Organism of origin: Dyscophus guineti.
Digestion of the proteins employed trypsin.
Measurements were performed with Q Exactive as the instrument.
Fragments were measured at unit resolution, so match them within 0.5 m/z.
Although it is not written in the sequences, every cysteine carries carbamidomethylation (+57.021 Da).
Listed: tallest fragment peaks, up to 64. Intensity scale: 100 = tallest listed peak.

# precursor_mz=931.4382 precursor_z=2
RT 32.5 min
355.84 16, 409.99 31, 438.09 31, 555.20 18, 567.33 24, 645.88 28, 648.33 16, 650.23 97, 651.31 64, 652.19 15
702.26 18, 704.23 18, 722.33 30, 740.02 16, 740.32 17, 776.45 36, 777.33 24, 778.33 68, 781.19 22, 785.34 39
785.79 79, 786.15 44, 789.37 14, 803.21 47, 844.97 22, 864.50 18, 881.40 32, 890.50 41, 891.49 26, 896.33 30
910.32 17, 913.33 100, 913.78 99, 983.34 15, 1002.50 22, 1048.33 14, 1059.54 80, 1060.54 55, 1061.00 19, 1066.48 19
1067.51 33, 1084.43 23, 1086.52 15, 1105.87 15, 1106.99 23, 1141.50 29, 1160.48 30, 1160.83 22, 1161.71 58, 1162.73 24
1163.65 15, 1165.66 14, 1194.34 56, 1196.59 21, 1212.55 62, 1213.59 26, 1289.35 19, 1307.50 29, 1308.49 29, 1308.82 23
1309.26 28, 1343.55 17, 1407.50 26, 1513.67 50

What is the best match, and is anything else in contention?
EYYVM[Oxidation]TPALGAPDQYK
Confidence in the match: 99%
Other contenders: -

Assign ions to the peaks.
y3+ or b3-H2O+ at 438.09; b4+ at 555.20; y5+ at 650.23; b5+ at 702.26; y6-NH3+ or y13++ at 704.23; y7+ at 778.33; y14++ at 785.79; b6+ at 803.21; y10+ at 1059.54; y10+ isotope at 1060.54; b9-H2O+ at 1066.48; b9+ at 1084.43; b10+ at 1141.50; y11+ at 1160.48; b11+ at 1212.55; b11+ isotope at 1213.59; y12+ at 1307.50; y12+ isotope at 1308.49

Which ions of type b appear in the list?
b4, b5, b6, b9, b10 and b11.

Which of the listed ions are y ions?
y5, y7, y10, y11, y12 and y14.

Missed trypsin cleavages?
No.